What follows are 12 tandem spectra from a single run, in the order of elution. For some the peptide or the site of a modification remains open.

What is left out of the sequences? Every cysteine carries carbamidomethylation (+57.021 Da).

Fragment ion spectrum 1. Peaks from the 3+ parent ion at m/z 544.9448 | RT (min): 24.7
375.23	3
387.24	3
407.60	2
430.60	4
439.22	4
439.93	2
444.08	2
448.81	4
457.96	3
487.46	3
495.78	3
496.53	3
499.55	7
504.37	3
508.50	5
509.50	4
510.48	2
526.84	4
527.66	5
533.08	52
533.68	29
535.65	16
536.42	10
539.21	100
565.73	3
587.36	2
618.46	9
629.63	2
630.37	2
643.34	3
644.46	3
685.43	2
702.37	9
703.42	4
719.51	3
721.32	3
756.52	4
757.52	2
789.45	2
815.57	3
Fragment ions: 504.37 y4; 618.46 y5; 719.51 y6; 643.34 b5; 756.52 b6; 702.37 y6-NH3; 539.21 precursor-H2O+++; 703.42 y6-NH3 M+1
Possible peptides:
1) ERDEILGTTNESLR - 0.99
Precursor mass error: +0.7 ppm | Matched intensity: 41% | Backbone bonds with an ion: 5 of 13 | Residues whose order the peaks leave open: E1-I5, G7-T8, E11-R14

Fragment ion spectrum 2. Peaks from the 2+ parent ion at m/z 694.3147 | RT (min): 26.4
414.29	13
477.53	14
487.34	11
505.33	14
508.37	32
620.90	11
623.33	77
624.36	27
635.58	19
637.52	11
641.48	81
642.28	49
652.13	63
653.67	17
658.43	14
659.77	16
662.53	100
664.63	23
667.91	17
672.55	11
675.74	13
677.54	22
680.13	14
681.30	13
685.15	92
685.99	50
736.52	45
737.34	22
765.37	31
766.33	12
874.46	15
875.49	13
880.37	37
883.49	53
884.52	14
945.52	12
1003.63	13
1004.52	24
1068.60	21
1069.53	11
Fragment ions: 508.37 y4; 623.33 y5; 736.52 y6; 883.49 y7; 1068.60 y9; 620.90 y11++; 505.33 b5; 652.13 b6; 765.37 b7; 880.37 b8; 685.15 precursor-H2O++; 624.36 y5 M+1; 737.34 y6 M+1; 766.33 b7 M+1; 884.52 y7 M+1; 1069.53 y9 M+1
Possible peptides:
1) M(ox)GDGQFIDTM(ox)IK - 0.99
Precursor mass error: -0.8 ppm | Matched intensity: 49% | Backbone bonds with an ion: 6 of 11 | Protein match: Acetyl-CoA acetyltransferase (B2M23_01195, A0AAC9QRC8) | Location: 135-146 | Residues whose order the peaks leave open: G2-D3, G4-Q5, T9-K12

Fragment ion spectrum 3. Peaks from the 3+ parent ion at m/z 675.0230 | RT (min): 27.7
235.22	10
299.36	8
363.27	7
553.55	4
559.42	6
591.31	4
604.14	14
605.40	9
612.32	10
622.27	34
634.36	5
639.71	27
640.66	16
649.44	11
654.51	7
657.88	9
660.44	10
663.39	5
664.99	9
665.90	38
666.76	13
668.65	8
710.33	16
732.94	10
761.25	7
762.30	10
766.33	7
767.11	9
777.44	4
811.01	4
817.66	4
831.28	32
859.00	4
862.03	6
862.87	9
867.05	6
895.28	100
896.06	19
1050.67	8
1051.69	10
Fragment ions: 553.55 y12++; 604.14 y13++; 660.44 y14++; 831.28 y17++; 895.28 y19++; 235.22 b2; 363.27 b4; 605.40 b6; 817.66 b8; 710.33 y15++ or b15-H2O++
Possible peptides:
1) AYGAELVLTDGAAGM(ox)KGAIAK - 0.90
Precursor mass error: +0.8 ppm | Matched intensity: 39% | Backbone bonds with an ion: 6 of 20 | Residues whose order the peaks leave open: A1-Y2, G3-A4, E5-L6, D10-K21

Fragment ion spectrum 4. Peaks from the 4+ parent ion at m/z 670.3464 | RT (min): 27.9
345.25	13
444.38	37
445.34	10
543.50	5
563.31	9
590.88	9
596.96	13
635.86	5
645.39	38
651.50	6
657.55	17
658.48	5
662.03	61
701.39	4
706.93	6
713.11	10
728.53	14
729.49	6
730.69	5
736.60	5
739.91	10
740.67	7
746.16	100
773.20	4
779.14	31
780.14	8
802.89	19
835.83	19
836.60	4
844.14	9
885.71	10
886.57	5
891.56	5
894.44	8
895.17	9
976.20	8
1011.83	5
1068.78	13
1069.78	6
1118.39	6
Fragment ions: 345.25 y3; 444.38 y4; 657.55 y6; 728.53 y7; 891.56 y8; 739.91 y14++; 844.14 b16++; 563.31 b16+++; 894.44 b17++; 976.20 b18++; 1011.83 b19++; 1068.78 b20++; 713.11 b20+++; 1118.39 b21++; 746.16 b21+++; 779.14 b22+++; 802.89 b23+++; 885.71 b17-H2O++; 835.83 b24+++ or b16-NH3++; 445.34 y4 M+1; 658.48 y6 M+1; 729.49 y7 M+1
Possible peptides:
1) VTDALAKEEKDSEAAQTYANVVAVR - 0.90
Precursor mass error: +0.2 ppm | Matched intensity: 64% | Backbone bonds with an ion: 9 of 24 | Residues whose order the peaks leave open: V1-D11, S12-Q16, V24-R25

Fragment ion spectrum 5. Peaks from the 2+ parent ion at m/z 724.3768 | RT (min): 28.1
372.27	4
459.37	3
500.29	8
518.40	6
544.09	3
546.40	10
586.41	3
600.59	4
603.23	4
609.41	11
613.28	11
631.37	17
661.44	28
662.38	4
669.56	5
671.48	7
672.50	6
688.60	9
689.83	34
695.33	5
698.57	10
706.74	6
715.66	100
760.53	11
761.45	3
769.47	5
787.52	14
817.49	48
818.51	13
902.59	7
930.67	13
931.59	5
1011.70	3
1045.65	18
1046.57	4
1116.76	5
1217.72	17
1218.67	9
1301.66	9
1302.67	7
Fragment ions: 459.37 y4; 546.40 y5; 661.44 y6; 760.53 y7; 817.49 y8; 930.67 y9; 1045.65 y10; 1116.76 y11; 1217.72 y12; 609.41 y12++; 518.40 b5; 631.37 b6; 688.60 b7; 787.52 b8; 902.59 b9; 1301.66 b13; 600.59 y12-H2O++; 500.29 b5-H2O; 613.28 b6-H2O; 769.47 b8-H2O; 715.66 precursor-H2O++; 662.38 y6 M+1; 761.45 y7 M+1; 818.51 y8 M+1; 931.59 y9 M+1; 1046.57 y10 M+1; 1218.67 y12 M+1; 1302.67 b13 M+1
Possible peptides:
1) VMTADLGVDSQALK - 0.99
Precursor mass error: +0.1 ppm | Matched intensity: 82% | Backbone bonds with an ion: 10 of 13 | Residues whose order the peaks leave open: V1-M2, Q11-L13

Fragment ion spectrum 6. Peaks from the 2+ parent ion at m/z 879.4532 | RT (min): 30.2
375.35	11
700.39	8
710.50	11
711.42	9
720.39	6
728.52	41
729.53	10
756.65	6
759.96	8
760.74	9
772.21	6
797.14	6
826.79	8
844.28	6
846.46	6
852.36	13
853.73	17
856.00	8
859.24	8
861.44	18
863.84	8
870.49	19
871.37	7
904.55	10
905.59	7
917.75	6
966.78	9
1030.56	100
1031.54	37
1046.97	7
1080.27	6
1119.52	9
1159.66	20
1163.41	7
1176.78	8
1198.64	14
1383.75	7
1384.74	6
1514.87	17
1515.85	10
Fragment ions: 375.35 y3; 846.46 y8; 1030.56 y10; 1159.66 y11; 728.52 b7; 1383.75 b14; 1514.87 b15; 710.50 b7-H2O; 700.39 a7; 870.49 precursor-H2O++; 729.53 b7 M+1; 1031.54 y10 M+1; 1384.74 b14 M+1; 1515.85 b15 M+1
Possible peptides:
1) ILSGDLEPSSGDVIMPK - 0.90
Precursor mass error: +0.1 ppm | Matched intensity: 57% | Backbone bonds with an ion: 5 of 16 | Residues whose order the peaks leave open: I1-L6, P8-S9, S10-I14, P16-K17

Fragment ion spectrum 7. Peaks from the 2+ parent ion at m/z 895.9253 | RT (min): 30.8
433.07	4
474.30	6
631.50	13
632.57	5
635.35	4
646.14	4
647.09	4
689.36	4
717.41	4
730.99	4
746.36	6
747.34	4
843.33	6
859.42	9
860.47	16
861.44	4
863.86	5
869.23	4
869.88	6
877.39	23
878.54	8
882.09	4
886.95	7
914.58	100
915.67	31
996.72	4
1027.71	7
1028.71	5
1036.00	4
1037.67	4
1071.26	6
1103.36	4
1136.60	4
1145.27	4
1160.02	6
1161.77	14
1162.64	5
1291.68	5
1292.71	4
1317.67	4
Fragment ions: 474.30 y4; 914.58 y8; 1027.71 y9; 877.39 b8; 1103.36 b10; 1317.67 b12; 689.36 b6-H2O; 746.36 b7-H2O; 859.42 b8-H2O; 860.47 b8-NH3; 886.95 precursor-H2O++; 861.44 b8-NH3 M+1; 878.54 b8 M+1; 915.67 y8 M+1; 1028.71 y9 M+1
Possible peptides:
1) EMNSNMGIPETIDALR - 0.50
2) EMNANM(ox)GIPETIDALR - 0.25
3) EM(ox)NANMGIPETIDALR - 0.15

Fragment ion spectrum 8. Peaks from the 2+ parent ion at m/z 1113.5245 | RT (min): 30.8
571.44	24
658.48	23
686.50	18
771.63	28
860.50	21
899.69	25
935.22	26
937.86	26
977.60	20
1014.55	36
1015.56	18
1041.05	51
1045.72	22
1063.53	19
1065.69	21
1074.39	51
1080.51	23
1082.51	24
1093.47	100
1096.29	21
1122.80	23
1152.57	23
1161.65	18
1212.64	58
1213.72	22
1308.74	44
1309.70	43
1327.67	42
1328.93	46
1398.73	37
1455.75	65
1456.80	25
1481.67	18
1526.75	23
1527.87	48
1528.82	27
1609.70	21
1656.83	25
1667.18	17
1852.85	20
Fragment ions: 1065.69 y9; 1212.64 y10; 1327.67 y11; 1398.73 y12; 1455.75 y13; 1526.75 y14; 571.44 b5; 771.63 b7; 899.69 b9; 1014.55 b10; 1161.65 b11; 1308.74 b12; 1609.70 b15; 1015.56 b10 M+1; 1213.72 y10 M+1; 1309.70 b12 M+1; 1456.80 y13 M+1
Possible peptides:
1) LKEAEEAGADFFGEDEIIDK - 0.90
Precursor mass error: -1.4 ppm | Matched intensity: 44% | Backbone bonds with an ion: 9 of 19 | Protein match: Large ribosomal subunit protein uL1 (rplA, A0AAC9W2D1) | Location: 83-102 | Residues whose order the peaks leave open: L1-E5, G13-D15, E16-K20

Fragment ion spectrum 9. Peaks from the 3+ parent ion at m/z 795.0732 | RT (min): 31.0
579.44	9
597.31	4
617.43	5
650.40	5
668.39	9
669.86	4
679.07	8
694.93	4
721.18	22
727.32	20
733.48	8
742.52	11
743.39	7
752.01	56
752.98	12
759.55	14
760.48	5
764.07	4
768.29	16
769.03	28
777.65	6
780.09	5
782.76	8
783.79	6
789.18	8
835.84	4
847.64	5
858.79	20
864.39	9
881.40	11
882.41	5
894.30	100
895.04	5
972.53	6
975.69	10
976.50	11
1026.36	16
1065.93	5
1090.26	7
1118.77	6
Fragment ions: 752.01 y13++; 858.79 y15++; 894.30 y16++; 975.69 y17++; 1026.36 y18++; 1090.26 y19++; 727.32 y19+++; 597.31 b5; 668.39 b6; 881.40 b8; 579.44 b5-H2O; 650.40 b6-H2O; 864.39 b8-NH3; 882.41 b8 M+1
Possible peptides:
1) GFQTYANVPATRPESFLTVER - 0.90
Precursor mass error: +0.4 ppm | Matched intensity: 56% | Backbone bonds with an ion: 6 of 20 | Protein match: Phage protein (B2M23_11360, A0AAC9W3P3) | Location: 15-35 | Residues whose order the peaks leave open: G1-F2, N7-V8, P9-R21

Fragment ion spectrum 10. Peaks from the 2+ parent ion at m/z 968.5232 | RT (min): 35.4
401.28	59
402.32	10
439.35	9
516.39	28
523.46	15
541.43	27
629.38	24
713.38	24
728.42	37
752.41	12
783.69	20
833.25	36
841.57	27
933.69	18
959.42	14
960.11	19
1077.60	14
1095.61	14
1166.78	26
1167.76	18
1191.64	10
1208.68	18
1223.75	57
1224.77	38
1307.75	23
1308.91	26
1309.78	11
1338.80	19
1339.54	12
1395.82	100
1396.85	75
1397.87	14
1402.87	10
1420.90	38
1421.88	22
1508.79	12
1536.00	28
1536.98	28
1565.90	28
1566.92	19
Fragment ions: 401.28 y3; 516.39 y4; 629.38 y5; 728.42 y6; 841.57 y7; 1166.78 y10; 1223.75 y11; 1338.80 y12; 1395.82 y13; 1508.79 y14; 1565.90 y15; 783.69 y15++; 833.25 y16++; 541.43 b6; 713.38 b8; 1095.61 b12; 1208.68 b13; 1307.75 b14; 1420.90 b15; 1536.00 b16; 523.46 b6-H2O; 752.41 b9-H2O; 1077.60 b12-H2O; 1402.87 b15-H2O; 959.42 precursor-H2O++; 402.32 y3 M+1; 1167.76 y10 M+1; 1224.77 y11 M+1; 1396.85 y13 M+1; 1421.88 b15 M+1; 1536.98 b16 M+1; 1566.92 y15 M+1
Possible peptides:
1) TGLVGIGDGPEVLVLDPER - 0.99
Precursor mass error: +0.3 ppm | Matched intensity: 88% | Backbone bonds with an ion: 12 of 18 | Protein match: Cell division protein SepF (sepF, A0AAC9QUH1) | Location: 59-77 | Residues whose order the peaks leave open: T1-L3, P10-V12, P17-R19

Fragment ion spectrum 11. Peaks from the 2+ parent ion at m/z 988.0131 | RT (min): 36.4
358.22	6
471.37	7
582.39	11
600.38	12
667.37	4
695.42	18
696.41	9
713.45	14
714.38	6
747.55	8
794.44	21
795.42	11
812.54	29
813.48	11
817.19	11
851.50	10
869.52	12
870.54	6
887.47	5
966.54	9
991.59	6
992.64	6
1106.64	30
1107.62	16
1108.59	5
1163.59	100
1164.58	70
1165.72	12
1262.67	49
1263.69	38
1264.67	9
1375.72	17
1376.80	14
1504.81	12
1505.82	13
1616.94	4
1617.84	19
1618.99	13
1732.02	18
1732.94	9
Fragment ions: 358.22 y3; 747.55 y6; 991.59 y8; 1106.64 y9; 1163.59 y10; 1262.67 y11; 817.19 y14++; 713.45 b7; 812.54 b8; 869.52 b9; 1617.84 b15; 1732.02 b16; 695.42 b7-H2O; 794.44 b8-H2O; 851.50 b9-H2O; 966.54 b10-H2O; 600.38 y5 or b6; 1375.72 b13 or y12; 1504.81 y13 or b14; 714.38 b7 M+1; 813.48 b8 M+1; 870.54 b9 M+1; 1107.62 y9 M+1; 1164.58 y10 M+1; 1263.69 y11 M+1; 1618.99 b15 M+1; 1732.94 b16 M+1
Possible peptides:
1) TAGIQEIVGDPFFEINPK - 0.99
Precursor mass error: +0.9 ppm | Matched intensity: 84% | Backbone bonds with an ion: 8 of 17 | Residues whose order the peaks leave open: T1-I4, Q5-I7, P11-F12, F13-I15, P17-K18

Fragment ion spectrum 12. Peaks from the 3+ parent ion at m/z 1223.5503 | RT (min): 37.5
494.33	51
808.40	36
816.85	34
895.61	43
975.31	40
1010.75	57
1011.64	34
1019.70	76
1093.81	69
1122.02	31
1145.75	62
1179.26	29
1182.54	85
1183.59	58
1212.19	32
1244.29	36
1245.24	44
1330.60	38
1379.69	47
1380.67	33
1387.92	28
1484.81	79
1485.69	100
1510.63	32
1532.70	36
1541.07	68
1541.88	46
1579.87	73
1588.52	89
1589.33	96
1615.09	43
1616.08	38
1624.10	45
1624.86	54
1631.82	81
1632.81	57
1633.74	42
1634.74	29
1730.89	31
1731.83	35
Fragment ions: 494.33 y4; 808.40 y8; 895.61 y9; 1182.54 y12; 1484.81 y15; 1631.82 y16; 1730.89 y17; 975.31 y19++; 1145.75 y22++; 1541.07 y30++; 1379.69 b13; 1019.70 b19++; 1244.29 b23++; 1387.92 b26++; 1510.63 b29++; 1588.52 b31++; 1624.10 b32++; 1010.75 y10 or b19-H2O++; 1183.59 y12 M+1; 1380.67 b13 M+1; 1632.81 y16 M+1; 1731.83 y17 M+1
Possible peptides:
1) DMNDIPHDIGTAVNVQSMVFGNMGDDSGTGVAFTR - 0.90
Precursor mass error: -1.4 ppm | Matched intensity: 57% | Backbone bonds with an ion: 12 of 34 | Residues whose order the peaks leave open: D1-I5, P6-V13, N14-Q16, S17-M18, G21-M23, G24-D26, G28-T29, G30-V31, F33-R35

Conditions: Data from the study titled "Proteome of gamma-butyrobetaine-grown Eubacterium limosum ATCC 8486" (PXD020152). The sample was prepared from Eubacterium limosum. The sample: strain: ATCC 8486; genome: CP019962.1; material: cells; treatment: gamma-butyrobetaine as growth substrate; dose: 50 mM; medium: defined anaerobic low salt medium. Protein cleavage by trypsin. The mass spectrometer was Orbitrap Fusion. The fragment scans are low resolution (about ±0.5 m/z).